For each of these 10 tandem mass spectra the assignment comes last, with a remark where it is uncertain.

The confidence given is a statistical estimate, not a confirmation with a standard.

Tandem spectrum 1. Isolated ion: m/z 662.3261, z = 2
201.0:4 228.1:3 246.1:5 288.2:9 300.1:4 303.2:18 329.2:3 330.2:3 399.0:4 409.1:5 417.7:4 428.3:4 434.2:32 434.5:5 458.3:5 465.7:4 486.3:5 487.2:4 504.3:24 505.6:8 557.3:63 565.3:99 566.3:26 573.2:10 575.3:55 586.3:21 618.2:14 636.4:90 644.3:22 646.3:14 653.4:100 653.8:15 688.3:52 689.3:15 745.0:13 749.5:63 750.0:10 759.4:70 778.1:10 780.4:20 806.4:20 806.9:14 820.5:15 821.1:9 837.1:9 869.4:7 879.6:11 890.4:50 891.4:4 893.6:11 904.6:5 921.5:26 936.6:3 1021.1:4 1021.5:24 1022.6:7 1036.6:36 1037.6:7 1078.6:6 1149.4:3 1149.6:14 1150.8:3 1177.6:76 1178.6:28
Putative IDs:
- (carb)-MIDTALAMMGVK [0.90]
Modified residues: carbamylation on the N-terminus
Formula: C55H98N14O17S3
Matched intensity: 78%
Backbone bonds with an ion: 11 of 11
From protein: Type I glyceraldehyde-3-phosphate dehydrogenase (BAE27_14765, A0A1E7YJ75)
Observed mass: 1322.638 Da
Residues the ladder does not order: none
Fragment assignments:
228.1,y2-H2O
246.1,y2
288.2,b2
303.2,y3
434.2,y4
486.3,b4-H2O
504.3,b4
557.3,b5-H2O
565.3,y5
566.3,y5 M+1
575.3,b5
636.4,y6
653.4,p-H2O^2
688.3,b6
689.3,b6 M+1
749.5,y7
759.4,b7
820.5,y8
890.4,b8
891.4,b8 M+1
904.6,y9-NH3
921.5,y9
1021.5,b9
1022.6,b9 M+1
1036.6,y10
1037.6,y10 M+1
1078.6,b10
1149.6,y11
1150.8,y11 M+1
1177.6,b11
1178.6,b11 M+1

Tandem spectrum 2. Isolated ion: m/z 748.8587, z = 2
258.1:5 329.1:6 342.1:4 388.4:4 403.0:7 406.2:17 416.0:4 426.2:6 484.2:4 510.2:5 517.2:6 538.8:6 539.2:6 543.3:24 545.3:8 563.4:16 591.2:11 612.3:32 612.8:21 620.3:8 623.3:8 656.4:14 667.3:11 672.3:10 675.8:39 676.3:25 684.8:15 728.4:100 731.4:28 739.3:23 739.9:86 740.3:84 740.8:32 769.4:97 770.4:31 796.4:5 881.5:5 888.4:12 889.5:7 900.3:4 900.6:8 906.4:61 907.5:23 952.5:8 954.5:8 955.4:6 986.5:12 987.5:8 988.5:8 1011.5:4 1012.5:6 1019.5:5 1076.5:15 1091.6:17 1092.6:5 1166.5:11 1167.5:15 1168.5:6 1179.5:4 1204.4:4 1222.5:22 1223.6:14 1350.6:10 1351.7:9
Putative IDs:
- WSFGIHPQ(deam)HMQK [0.99]
Modified residues: deamidation on Q8
Formula: C69H97N19O17S
Matched intensity: 62%
Backbone bonds with an ion: 10 of 11
Observed mass: 1495.703 Da
Residues the ladder does not order: W1-S2
Fragment assignments:
258.1,y2-NH3
403.0,b3-H2O
406.2,y3
510.2,y8^2
538.8,y9^2
543.3,y4
563.4,a5
591.2,b5
612.3,y10^2
672.3,y5
675.8,b11^2
728.4,b6
739.9,p-H2O^2
769.4,y6
770.4,y6 M+1
888.4,y7-H2O
906.4,y7
907.5,y7 M+1
954.5,b8
955.4,b8 M+1
1019.5,y8
1076.5,y9
1091.6,b9
1092.6,b9 M+1
1204.4,b10-H2O
1222.5,b10
1223.6,y10
1350.6,b11
1351.7,b11 M+1

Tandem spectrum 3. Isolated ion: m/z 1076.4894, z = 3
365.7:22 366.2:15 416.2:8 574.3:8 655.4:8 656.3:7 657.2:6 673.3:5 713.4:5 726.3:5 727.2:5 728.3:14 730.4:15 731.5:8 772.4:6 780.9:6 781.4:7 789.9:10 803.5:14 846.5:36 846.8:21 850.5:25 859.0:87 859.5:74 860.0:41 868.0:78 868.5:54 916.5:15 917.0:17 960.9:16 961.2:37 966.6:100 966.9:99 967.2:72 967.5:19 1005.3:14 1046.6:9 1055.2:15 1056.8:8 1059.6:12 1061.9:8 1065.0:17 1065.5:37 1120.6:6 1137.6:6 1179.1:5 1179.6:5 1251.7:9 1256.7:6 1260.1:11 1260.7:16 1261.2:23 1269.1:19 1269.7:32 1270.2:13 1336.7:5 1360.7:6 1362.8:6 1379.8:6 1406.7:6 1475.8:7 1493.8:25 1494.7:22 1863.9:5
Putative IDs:
- NTDGSTDYGILQIN(deam)SRWWC(cam)NDGRTPGSR [0.75]
- NTDGSTDYGILQ(deam)INSRWWC(cam)NDGRTPGSR [0.05]
- something else [0.20]
From protein: Lysozyme C (LYZ, P00698)
Observed mass: 3226.446 Da
Fragment assignments (first sequence):
365.7,y7^2
416.2,y4
655.4,y6-H2O or y16^3
713.4,y7-NH3
730.4,y7
731.5,y7 M+1
846.5,y21^3
859.0,y14-H2O^2
868.0,y14^2
916.5,y15-H2O^2
966.6,y25^3
1055.2,b18^2
1120.6,b11-NH3
1137.6,b11
1260.1,y21-H2O^2
1269.1,y21^2 or b22-H2O^2
1360.7,b13-H2O
1406.7,b24^2
1493.8,b14
1494.7,b14 M+1

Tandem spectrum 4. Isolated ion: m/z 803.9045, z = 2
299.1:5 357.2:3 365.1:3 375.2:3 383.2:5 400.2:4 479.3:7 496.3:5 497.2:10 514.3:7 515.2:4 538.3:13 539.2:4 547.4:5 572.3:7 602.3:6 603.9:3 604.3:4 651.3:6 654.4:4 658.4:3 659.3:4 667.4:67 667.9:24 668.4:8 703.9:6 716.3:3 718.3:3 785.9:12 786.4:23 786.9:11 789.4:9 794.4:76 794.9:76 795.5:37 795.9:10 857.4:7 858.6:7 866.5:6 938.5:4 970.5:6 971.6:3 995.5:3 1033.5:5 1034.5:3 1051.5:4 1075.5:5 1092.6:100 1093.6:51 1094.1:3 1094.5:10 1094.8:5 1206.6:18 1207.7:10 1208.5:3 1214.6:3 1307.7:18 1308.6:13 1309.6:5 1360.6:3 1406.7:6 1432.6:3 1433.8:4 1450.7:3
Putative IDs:
- QAVTNPENTIYEVK via the M+1 peak [0.90]
Modified residues: none
Formula: C70H112N18O25
Matched intensity: 50%
Backbone bonds with an ion: 10 of 13
From protein: Chaperone protein DnaK (dnaK, A0A1E7YMD0)
Observed mass: 1605.794 Da (M+1 peak)
Residues the ladder does not order: Q1-A2, N8-T9, V13-K14
Fragment assignments:
299.1,b3
357.2,y3-H2O
375.2,y3
383.2,b4-NH3
400.2,b4
496.3,b5-H2O
497.2,b5-NH3
514.3,b5
538.3,y4
539.2,y4 M+1
603.9,y10^2
651.3,y5
654.4,y11^2
703.9,y12^2
794.4,p-H2O^2
866.5,y7
938.5,b9-NH3
995.5,y8
1051.5,b10-NH3
1075.5,y9-NH3
1092.6,y9
1093.6,y9 M+1
1206.6,y10
1207.7,y10 M+1
1214.6,b11-NH3
1307.7,y11
1308.6,y11 M+1
1360.6,b12
1406.7,y12

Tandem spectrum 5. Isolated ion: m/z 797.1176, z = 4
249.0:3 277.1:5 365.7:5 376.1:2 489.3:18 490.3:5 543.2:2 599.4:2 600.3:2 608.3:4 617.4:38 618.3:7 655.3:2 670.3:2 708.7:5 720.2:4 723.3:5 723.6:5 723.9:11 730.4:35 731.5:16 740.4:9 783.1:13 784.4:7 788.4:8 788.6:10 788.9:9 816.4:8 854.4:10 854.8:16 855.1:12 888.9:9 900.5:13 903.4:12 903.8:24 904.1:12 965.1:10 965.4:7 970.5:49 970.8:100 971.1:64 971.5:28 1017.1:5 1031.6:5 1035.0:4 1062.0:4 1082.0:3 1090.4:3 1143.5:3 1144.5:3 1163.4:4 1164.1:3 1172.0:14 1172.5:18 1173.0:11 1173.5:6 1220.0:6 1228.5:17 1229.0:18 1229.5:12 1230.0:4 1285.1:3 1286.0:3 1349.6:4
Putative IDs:
- FESNFNTQATNRNTDGSTDYGILQINSR and a sodium ion in place of a proton (+21.982 Da), position not fixed by the fragments [0.90]
From protein: Lysozyme C (LYZ, P00698)
Observed mass: 3184.441 Da
Fragment assignments:
249.0,a2
277.1,b2
365.7,y6^2
376.1,y3
489.3,y4
490.3,y4 M+1
599.4,y5-H2O
608.3,b5-NH3
617.4,y5
618.3,y5 M+1
730.4,y6
731.5,y6 M+1
740.4,y20^3
783.1,y21^3
816.4,y22^3
854.8,y23^3
888.9,y16^2
900.5,y8
903.8,y24^3
970.8,y26^3
1062.0,b19^2
1143.5,b20^2
1172.5,b21^2
1229.0,b22^2
1285.1,b23^2

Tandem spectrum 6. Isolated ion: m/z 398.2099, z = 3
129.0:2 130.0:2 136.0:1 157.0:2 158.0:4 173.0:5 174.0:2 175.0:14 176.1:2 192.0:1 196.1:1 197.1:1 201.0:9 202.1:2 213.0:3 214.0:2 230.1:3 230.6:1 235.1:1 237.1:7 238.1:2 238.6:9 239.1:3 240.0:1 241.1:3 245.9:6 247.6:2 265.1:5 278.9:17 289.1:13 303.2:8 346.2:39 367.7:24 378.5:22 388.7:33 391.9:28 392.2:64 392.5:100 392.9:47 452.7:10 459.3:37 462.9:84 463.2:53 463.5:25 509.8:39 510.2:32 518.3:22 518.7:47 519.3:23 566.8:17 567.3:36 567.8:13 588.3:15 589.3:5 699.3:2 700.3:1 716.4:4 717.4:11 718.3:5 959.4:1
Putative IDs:
- RYREQ(deam)LGNR [0.99]
Modified residues: deamidation on Q5
Formula: C49H81N19O16
Matched intensity: 39%
Backbone bonds with an ion: 7 of 8
Observed mass: 1191.608 Da
Residues the ladder does not order: Y2-R3
Fragment assignments:
136.0,immonium Y
158.0,y1-NH3
175.0,y1
230.1,y4^2
238.6,b3^2
289.1,y2
346.2,y3
367.7,b5^2
392.5,p-H2O^3
452.7,b7^2
459.3,y4
509.8,b8^2
518.7,y8^2
588.3,y5
589.3,y5 M+1
699.3,y6-H2O
716.4,b5-H2O
717.4,y6
718.3,y6 M+1

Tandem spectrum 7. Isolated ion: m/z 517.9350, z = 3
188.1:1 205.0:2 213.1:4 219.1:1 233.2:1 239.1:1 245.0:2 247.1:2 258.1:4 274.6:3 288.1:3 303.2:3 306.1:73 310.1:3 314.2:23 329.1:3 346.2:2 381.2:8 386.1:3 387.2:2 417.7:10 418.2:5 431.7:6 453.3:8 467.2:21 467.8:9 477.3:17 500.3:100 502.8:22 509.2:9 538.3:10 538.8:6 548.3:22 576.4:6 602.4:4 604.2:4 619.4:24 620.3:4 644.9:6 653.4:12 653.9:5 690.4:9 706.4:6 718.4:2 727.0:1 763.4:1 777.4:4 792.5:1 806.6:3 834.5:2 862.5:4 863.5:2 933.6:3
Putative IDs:
- VFGRC(cam)ELAAAMK(carb)R [0.90]
Modified residues: carbamidomethylation on C5 and carbamylation on K12
Formula: C65H110N22O18S2
Matched intensity: 30%
Backbone bonds with an ion: 7 of 12
From protein: Lysozyme C (LYZ, P00698)
Observed mass: 1550.783 Da
Residues the ladder does not order: V1-F2, G3-C5, E6-L7, K12-R13
Fragment assignments:
346.2,y2
431.7,b7^2
467.2,b8^2 or y8^2
477.3,y3
502.8,b9^2
548.3,y4
619.4,y5
620.3,b5
653.4,y11^2
690.4,y6
862.5,b7
863.5,b7 M+1
933.6,b8

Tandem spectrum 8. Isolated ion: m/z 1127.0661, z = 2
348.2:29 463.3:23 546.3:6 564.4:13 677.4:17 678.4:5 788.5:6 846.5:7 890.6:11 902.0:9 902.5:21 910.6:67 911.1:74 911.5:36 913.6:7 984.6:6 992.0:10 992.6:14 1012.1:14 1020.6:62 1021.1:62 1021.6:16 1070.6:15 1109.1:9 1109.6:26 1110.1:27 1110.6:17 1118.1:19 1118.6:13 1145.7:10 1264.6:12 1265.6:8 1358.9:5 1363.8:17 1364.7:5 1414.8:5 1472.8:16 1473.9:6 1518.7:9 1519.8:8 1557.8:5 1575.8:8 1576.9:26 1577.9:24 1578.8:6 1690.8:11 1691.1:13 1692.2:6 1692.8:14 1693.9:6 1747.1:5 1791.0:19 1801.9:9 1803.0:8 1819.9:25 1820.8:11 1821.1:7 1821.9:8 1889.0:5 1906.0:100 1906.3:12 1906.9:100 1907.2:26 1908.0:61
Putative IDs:
- NVGYPFGSGQTRVGGVLTN(deam)GSGK [0.99]
Modified residues: deamidation on N19
Formula: C97H153N29O33
Matched intensity: 46%
Backbone bonds with an ion: 12 of 22
From protein: Porin (BAE27_08655, A0A1E7YM41)
Observed mass: 2252.118 Da
Residues the ladder does not order: N1-V2, P5-F6, S8-T11, G14-V16, G20-K23
Fragment assignments:
348.2,y4
463.3,y5
546.3,y6-H2O
564.4,y6
677.4,y7
678.4,b6
788.5,y17^2
890.6,y10
910.6,y19^2
992.0,y20^2
1020.6,y21^2
1118.1,p-H2O^2
1145.7,y12
1264.6,b12
1265.6,b12 M+1
1363.8,b13
1364.7,b13 M+1
1414.8,y15-NH3
1518.7,y16
1519.8,y16 M+1
1557.8,y17-H2O
1575.8,y17
1576.9,b16
1577.9,b16 M+1
1791.0,b18
1801.9,y19-H2O
1803.0,y19-H2O M+1
1819.9,y19
1820.8,y19 M+1
1889.0,b19-NH3
1906.0,b19

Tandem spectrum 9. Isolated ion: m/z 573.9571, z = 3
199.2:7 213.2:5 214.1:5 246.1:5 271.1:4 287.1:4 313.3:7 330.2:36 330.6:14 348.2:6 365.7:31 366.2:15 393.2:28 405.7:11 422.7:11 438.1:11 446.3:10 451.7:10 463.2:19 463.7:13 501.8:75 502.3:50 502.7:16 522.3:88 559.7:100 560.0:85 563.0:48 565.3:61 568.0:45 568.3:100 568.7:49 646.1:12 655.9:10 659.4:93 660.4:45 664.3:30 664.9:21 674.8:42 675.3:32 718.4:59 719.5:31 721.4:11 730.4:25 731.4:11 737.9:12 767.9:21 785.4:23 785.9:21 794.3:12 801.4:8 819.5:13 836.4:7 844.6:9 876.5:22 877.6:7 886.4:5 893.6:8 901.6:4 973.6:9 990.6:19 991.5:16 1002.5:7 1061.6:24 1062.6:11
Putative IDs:
- (carb)-LRYLETGNAHEFAR [0.65]
- something else [0.35]
Observed mass: 1718.849 Da
Fragment assignments:
246.1,y2
313.3,b2
330.2,y5^2
365.7,y6^2
393.2,y3
422.7,y7^2
501.8,y9^2
522.3,y4
568.3,p-H2O^3
659.4,y5
660.4,y5 M+1
664.3,b11^2
718.4,b5
719.5,b5 M+1
730.4,y6
731.4,y6 M+1
737.9,b12^2
801.4,b6-H2O
819.5,b6
844.6,y7
876.5,b7
877.6,b7 M+1
901.6,y8
973.6,b8-NH3
990.6,b8
1002.5,y9
1061.6,b9
1062.6,b9 M+1

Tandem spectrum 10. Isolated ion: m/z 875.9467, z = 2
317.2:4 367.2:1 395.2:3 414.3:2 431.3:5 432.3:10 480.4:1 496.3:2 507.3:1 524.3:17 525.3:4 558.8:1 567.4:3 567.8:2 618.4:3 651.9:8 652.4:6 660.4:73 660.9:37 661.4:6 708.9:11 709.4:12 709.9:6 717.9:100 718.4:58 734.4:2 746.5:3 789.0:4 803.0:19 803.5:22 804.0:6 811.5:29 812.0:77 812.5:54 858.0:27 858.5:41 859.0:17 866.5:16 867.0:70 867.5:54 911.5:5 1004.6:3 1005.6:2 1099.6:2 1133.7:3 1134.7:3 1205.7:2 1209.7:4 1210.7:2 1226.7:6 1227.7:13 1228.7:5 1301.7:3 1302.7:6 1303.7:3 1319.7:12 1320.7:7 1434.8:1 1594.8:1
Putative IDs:
- RTHEPIRNEADN(deam)GLK [0.95]
Modified residues: deamidation on N12
Formula: C72H119N25O26
Matched intensity: 45%
Backbone bonds with an ion: 10 of 14
Observed mass: 1749.879 Da
Residues the ladder does not order: R1-H3, P5-I6, A10-D11
Fragment assignments:
317.2,y3
367.2,a3
395.2,b3
414.3,y4-H2O
431.3,y8^2
432.3,y4
496.3,a4
507.3,b4-NH3
524.3,b4
525.3,b4 M+1
567.4,b9^2
618.4,y6
660.4,b11^2
708.9,b12-H2O^2
717.9,b12^2
734.4,b6
746.5,b13^2
789.0,y14-H2O^2
803.0,b14^2
867.0,p-H2O^2
1004.6,b8
1005.6,b8 M+1
1133.7,b9
1134.7,b9 M+1
1209.7,y11-H2O
1227.7,y11
1228.7,y11 M+1
1301.7,b11-H2O
1302.7,b11-NH3
1303.7,b11-NH3 M+1
1319.7,b11
1320.7,b11 M+1
1434.8,b12

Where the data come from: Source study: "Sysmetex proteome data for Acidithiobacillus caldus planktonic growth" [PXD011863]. Material from Acidithiobacillus caldus was analysed. The protein sample was treated with trypsin for digestion. MS instrument: LTQ Orbitrap Elite. Expect fragment mass errors of up to 0.5 m/z.